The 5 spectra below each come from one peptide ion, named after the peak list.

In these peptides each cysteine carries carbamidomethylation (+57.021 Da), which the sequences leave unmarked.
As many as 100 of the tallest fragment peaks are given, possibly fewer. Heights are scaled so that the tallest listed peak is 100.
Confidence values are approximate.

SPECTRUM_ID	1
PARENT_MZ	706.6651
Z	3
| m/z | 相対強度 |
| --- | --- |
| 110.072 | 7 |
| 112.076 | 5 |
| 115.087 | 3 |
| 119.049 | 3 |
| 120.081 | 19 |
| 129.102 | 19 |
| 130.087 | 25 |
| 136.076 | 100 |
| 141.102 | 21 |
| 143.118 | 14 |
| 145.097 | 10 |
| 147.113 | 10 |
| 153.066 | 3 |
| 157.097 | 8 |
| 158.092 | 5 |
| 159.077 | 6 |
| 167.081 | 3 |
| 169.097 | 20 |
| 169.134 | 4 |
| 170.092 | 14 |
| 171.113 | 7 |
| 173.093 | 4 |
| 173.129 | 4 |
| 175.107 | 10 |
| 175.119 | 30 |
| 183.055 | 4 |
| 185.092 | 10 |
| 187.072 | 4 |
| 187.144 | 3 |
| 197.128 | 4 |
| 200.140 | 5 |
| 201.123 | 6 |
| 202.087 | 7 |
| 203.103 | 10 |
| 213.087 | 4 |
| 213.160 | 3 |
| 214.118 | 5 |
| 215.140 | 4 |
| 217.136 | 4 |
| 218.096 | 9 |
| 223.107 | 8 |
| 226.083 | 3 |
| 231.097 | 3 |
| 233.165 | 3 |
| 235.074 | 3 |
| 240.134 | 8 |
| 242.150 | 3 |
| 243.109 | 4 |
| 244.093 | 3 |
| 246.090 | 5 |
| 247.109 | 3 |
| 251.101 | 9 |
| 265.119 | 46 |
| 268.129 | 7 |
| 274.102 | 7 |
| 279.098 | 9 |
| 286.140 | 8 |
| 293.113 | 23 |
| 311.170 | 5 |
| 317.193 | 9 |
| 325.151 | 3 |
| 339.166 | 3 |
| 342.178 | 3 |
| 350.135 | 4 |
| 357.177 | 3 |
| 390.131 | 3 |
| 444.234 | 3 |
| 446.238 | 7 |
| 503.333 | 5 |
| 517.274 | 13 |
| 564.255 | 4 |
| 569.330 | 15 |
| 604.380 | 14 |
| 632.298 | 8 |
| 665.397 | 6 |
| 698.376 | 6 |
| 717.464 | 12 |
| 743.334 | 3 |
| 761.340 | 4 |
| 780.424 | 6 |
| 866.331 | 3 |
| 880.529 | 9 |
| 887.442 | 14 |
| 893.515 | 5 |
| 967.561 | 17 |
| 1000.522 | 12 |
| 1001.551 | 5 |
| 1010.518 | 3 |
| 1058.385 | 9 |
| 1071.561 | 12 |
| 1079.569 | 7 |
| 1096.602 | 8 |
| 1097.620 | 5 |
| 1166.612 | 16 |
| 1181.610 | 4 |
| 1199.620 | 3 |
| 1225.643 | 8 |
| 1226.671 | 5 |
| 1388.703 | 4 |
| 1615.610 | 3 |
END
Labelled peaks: 175.119 [y1], 503.333 [y4], 604.380 [y5], 717.464 [y6], 880.529 [y7], 967.561 [y8], 1096.602 [y9], 1225.643 [y10], 1388.703 [y11], 293.113 [b2], 158.092 [y1-NH3], 200.140 [y3-NH3 2+], 1079.569 [y9-NH3], 265.119 [a2], 274.102 [internal-DAS], 350.135 [internal-YDA], 136.076 [imm(Y)], 1097.620 [y9 iso1]
Plausible peptides:
#1 YEYDASYEESYLTSLKR with an M+1 precursor: confident
Intensity explained: 35%; Backbone bonds with an ion: 10 of 16

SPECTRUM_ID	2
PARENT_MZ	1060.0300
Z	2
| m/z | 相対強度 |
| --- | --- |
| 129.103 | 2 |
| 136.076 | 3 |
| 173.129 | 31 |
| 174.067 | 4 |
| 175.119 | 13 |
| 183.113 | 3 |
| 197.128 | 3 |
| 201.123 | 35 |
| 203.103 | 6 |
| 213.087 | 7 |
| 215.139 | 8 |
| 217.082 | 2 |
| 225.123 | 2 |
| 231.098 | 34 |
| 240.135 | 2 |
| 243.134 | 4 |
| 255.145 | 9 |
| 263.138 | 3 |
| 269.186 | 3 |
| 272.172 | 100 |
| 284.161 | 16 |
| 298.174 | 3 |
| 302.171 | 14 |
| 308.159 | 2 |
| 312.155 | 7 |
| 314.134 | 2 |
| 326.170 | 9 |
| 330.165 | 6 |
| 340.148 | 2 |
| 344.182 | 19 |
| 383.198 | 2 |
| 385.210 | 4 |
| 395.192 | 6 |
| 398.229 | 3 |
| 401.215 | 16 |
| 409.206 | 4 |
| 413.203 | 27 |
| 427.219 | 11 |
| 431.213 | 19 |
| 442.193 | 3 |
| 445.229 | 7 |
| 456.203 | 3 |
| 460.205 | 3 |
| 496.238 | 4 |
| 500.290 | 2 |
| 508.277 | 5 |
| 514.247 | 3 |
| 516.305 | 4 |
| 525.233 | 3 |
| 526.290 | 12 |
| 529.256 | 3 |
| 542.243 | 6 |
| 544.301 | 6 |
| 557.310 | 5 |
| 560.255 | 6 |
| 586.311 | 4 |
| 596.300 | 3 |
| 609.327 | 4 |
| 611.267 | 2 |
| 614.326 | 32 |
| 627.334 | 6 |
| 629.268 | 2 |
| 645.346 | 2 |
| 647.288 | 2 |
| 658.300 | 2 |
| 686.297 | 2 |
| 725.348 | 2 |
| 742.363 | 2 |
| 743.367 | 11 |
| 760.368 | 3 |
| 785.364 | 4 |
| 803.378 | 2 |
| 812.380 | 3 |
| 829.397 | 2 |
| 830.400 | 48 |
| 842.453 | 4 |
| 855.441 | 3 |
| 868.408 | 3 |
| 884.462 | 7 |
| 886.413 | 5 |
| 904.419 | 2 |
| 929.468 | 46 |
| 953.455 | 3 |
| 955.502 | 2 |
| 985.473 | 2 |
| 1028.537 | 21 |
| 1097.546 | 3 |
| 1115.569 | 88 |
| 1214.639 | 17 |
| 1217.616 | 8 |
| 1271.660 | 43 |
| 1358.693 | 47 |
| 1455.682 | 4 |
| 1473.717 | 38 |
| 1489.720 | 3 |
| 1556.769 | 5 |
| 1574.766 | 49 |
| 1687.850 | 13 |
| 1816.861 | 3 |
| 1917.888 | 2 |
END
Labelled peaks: 175.119 [y1], 272.172 [y2], 401.215 [y3], 557.310 [y5], 614.326 [y6], 743.367 [y7], 830.400 [y8], 929.468 [y9], 1028.537 [y10], 1115.569 [y11], 1214.639 [y12], 1271.660 [y13], 1358.693 [y14], 1473.717 [y15], 1574.766 [y16], 1687.850 [y17], 201.123 [b2], 302.171 [b3], 431.213 [b4], 544.301 [b5], 645.346 [b6], 760.368 [b7], 904.419 [b9], 255.145 [y2-NH3], 383.198 [y3-H2O], 1556.769 [y16-H2O], 183.113 [b2-H2O], 284.161 [b3-H2O], 413.203 [b4-H2O], 526.290 [b5-H2O], 627.334 [b6-H2O], 742.363 [b7-H2O], 829.397 [b8-H2O], 886.413 [b9-H2O], 173.129 [a2], 516.305 [a5], 197.128 [internal-LT-H2O], 203.103 [internal-TE-CO], 213.087 [internal-TE-H2O], 215.139 [internal-LT], 217.082 [internal-TD], 225.123 [internal-EL-H2O], 231.098 [internal-TE], 243.134 [internal-EL], 308.159 [internal-VEP-H2O], 312.155 [internal-VTE-H2O], 326.170 [internal-VEP], 330.165 [internal-VTE], 344.182 [internal-TEL], 445.229 [internal-TELT]
Plausible peptides:
#1 TVTELTDSGVSVVSEGGVEPR with an M+1 precursor: confident
Intensity explained: 84%; Backbone bonds with an ion: 18 of 20

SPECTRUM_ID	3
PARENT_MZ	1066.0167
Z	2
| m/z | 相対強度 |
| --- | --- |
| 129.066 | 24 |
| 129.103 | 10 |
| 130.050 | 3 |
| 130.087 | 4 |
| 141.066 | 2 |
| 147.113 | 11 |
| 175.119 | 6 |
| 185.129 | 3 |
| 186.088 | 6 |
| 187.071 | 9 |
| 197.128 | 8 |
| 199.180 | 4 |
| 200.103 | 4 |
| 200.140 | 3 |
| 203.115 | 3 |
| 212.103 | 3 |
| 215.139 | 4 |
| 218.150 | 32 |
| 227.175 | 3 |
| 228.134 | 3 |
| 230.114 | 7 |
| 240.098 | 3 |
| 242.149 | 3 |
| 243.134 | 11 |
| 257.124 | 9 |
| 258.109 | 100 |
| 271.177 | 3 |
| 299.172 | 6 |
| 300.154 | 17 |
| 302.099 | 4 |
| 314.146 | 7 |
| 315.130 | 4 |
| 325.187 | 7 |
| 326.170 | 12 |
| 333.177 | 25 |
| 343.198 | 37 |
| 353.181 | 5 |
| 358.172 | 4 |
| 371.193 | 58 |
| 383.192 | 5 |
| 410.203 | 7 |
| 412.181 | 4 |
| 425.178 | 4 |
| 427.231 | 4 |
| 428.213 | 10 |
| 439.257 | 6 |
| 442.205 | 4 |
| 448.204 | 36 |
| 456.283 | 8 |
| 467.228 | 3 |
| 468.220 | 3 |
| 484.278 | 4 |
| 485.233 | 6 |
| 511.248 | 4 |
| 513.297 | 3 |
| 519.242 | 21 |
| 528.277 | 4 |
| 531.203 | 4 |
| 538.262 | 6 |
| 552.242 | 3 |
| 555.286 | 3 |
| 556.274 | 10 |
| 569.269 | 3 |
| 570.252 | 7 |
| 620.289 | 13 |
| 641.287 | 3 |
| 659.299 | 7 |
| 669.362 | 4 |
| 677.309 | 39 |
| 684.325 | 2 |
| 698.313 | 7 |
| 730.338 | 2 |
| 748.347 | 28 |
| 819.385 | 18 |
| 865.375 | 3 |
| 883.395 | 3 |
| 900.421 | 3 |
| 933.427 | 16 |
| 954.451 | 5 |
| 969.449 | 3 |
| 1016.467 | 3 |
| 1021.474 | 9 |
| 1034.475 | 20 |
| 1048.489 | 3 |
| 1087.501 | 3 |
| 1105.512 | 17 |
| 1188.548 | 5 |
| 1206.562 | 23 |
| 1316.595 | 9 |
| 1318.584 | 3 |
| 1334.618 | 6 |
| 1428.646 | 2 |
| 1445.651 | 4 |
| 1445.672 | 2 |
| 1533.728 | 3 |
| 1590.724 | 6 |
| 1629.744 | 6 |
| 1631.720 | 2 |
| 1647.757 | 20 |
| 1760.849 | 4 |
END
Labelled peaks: 147.113 [y1], 218.150 [y2], 333.177 [y3], 448.204 [y4], 519.242 [y5], 620.289 [y6], 677.309 [y7], 748.347 [y8], 819.385 [y9], 933.427 [y10], 1034.475 [y11], 1105.512 [y12], 1206.562 [y13], 1334.618 [y14], 1533.728 [y16], 1590.724 [y17], 1647.757 [y18], 1760.849 [y19], 129.066 [b2], 258.109 [b3], 371.193 [b4], 484.278 [b5], 669.362 [b8], 129.103 [y1-H2O], 130.087 [y1-NH3], 200.140 [y2-H2O], 659.299 [y7-H2O], 730.338 [y8-H2O], 1016.467 [y11-H2O], 1087.501 [y12-H2O], 1188.548 [y13-H2O], 1445.651 [y15-NH3], 1629.744 [y18-H2O], 240.098 [b3-H2O], 353.181 [b4-H2O], 230.114 [a3], 343.198 [a4], 456.283 [a5], 186.088 [internal-NA], 187.071 [internal-GE], 199.180 [internal-II-CO], 200.103 [internal-AQ], 215.139 [internal-EI-CO], 227.175 [internal-II], 228.134 [internal-IGG], 243.134 [internal-EI], 257.124 [internal-QQ], 299.172 [internal-IGGA], 300.154 [internal-GEI], 302.099 [internal-AN[Deamidated]D], 314.146 [internal-GGAQ], 358.172 [internal-QQT]
Plausible peptides:
#1 AGEIIGGAQQTATNAAGTAN[Deamidated]DAK: confident
Intensity explained: 77%; Backbone bonds with an ion: 21 of 22

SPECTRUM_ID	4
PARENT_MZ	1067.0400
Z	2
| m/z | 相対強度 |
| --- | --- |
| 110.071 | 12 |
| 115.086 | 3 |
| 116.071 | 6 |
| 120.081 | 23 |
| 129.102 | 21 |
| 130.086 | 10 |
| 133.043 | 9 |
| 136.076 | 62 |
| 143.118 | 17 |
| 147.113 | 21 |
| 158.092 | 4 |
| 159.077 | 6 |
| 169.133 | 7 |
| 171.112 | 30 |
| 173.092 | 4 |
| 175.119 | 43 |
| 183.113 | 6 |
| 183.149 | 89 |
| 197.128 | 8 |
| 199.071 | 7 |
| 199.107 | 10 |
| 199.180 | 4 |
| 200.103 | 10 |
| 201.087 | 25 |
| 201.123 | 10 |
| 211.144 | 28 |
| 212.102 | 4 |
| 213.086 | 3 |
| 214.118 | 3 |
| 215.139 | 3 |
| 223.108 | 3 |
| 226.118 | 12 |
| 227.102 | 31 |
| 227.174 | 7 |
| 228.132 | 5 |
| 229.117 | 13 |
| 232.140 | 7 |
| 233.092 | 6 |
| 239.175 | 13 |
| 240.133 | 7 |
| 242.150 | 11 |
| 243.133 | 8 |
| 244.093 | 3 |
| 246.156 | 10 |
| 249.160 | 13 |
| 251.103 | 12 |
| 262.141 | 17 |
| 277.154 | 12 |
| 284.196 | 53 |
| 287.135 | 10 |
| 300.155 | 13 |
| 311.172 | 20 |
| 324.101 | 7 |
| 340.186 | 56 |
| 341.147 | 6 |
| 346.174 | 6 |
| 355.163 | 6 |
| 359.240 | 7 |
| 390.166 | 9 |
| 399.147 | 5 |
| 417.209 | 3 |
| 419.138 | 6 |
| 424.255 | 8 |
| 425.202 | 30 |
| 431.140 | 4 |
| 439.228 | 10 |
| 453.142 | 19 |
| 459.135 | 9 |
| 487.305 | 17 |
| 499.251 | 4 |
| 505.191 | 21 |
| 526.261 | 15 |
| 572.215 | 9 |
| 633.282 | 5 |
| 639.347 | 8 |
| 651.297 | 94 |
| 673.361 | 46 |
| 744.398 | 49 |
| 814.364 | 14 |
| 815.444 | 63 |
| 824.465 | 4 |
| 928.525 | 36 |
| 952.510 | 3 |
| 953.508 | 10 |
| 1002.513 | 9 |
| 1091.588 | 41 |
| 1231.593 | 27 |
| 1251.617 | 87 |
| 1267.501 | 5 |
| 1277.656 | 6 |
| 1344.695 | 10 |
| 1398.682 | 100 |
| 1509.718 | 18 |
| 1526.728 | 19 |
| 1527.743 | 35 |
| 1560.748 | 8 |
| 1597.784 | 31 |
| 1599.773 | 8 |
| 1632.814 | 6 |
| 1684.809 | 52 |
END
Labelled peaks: 175.119 [y1], 246.156 [y2], 359.240 [y3], 673.361 [y6], 744.398 [y7], 815.444 [y8], 928.525 [y9], 1091.588 [y10], 1251.617 [y11], 1398.682 [y12], 1526.728 [y13], 1597.784 [y14], 1684.809 [y15], 171.112 [b2], 284.196 [b3], 158.092 [y1-NH3], 1509.718 [y13-NH3], 143.118 [a2], 159.077 [internal-SA], 199.180 [internal-LL-CO], 200.103 [internal-AQ], 223.108 [internal-YS-CO], 227.174 [internal-LL], 233.092 [internal-YS-H2O], 242.150 [internal-QL], 249.160 [internal-LY-CO], 251.103 [internal-YS], 277.154 [internal-LY], 287.135 [internal-SAQ], 324.101 [internal-CY], 120.081 [imm(F)], 133.043 [imm(C(cam))], 136.076 [imm(Y)], 1527.743 [y13 iso1]
Plausible peptides:
#1 GLLYSAQFCYLAAGEQLAR with an M+2 precursor: confident
Intensity explained: 51%; Backbone bonds with an ion: 15 of 18

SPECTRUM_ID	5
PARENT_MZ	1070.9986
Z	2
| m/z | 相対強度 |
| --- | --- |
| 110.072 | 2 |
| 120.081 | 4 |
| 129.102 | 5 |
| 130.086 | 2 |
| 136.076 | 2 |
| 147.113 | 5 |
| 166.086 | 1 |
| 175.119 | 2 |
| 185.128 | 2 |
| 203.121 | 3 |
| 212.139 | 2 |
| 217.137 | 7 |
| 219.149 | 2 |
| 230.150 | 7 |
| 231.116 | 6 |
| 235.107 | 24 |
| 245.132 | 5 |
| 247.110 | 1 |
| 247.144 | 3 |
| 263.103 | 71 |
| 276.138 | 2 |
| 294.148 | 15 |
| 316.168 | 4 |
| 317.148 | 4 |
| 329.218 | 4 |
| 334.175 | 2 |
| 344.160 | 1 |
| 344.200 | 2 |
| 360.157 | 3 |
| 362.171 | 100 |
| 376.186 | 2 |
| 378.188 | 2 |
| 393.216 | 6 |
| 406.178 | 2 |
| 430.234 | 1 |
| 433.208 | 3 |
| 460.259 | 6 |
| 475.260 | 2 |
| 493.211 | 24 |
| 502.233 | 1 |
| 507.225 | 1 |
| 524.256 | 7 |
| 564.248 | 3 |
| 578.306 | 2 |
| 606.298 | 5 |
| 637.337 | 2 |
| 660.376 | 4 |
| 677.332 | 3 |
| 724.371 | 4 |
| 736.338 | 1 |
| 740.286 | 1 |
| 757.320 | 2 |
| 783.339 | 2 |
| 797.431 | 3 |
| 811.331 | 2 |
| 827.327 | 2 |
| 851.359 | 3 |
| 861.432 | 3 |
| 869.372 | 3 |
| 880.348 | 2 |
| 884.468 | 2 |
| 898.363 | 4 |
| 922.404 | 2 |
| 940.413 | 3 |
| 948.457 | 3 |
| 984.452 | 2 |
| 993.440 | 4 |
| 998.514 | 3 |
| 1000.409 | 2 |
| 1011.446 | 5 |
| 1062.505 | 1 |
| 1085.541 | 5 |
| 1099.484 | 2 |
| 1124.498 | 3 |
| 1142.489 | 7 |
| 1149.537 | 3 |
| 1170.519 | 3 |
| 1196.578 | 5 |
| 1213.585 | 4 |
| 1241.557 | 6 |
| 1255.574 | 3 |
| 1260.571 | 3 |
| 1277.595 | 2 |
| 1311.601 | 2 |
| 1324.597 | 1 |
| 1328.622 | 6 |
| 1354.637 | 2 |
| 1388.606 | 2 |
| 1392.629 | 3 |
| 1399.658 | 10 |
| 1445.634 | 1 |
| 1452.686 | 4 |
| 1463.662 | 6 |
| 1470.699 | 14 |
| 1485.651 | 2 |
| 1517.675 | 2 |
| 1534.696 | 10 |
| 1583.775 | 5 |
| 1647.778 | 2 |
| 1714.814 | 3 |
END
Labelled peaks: 147.113 [y1], 294.148 [y2], 393.216 [y3], 524.256 [y4], 637.337 [y5], 724.371 [y6], 861.432 [y7], 948.457 [y8], 1062.505 [y9], 1149.537 [y10], 1277.595 [y11], 1392.629 [y12], 1463.662 [y13], 1534.696 [y14], 1647.778 [y15], 263.103 [b2], 362.171 [b3], 493.211 [b4], 606.298 [b5], 677.332 [b6], 129.102 [y1-H2O], 130.086 [y1-NH3], 230.150 [y2-CH4SO], 276.138 [y2-H2O], 329.218 [y3-CH4SO], 376.186 [y3-NH3], 460.259 [y4-CH4SO], 507.225 [y4-NH3], 660.376 [y6-CH4SO], 797.431 [y7-CH4SO], 884.468 [y8-CH4SO], 998.514 [y9-CH4SO], 1085.541 [y10-CH4SO], 1213.585 [y11-CH4SO], 1260.571 [y11-NH3], 1328.622 [y12-CH4SO], 1399.658 [y13-CH4SO], 1470.699 [y14-CH4SO], 1517.675 [y14-NH3], 1583.775 [y15-CH4SO], 1714.814 [y16-CH4SO], 344.160 [b3-H2O], 1485.651 [b14-H2O], 235.107 [a2], 334.175 [a3], 578.306 [a5], 185.128 [internal-IA], 203.121 [internal-VM-CO], 217.137 [internal-MI-CO], 219.149 [internal-FV-CO], 231.116 [internal-VM], 245.132 [internal-MI], 247.110 [internal-VM[Oxidation]], 247.144 [internal-FV], 316.168 [internal-MIA], 344.200 [internal-VMI], 378.188 [internal-FVM], 110.072 [imm(H)], 120.081 [imm(F)]
Plausible peptides:
#1 DFVMIAADQSNSHSIMVM[Oxidation]K with an M+1 precursor: confident
Intensity explained: 81%; Backbone bonds with an ion: 17 of 18

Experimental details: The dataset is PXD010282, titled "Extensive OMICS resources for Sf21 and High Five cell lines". Species in the dataset: Spodoptera frugiperda and Trichoplusia ni. Protease for the digest: trypsin. Fragment m/z values are singly charged equivalents where a charge could be assigned, and as recorded otherwise.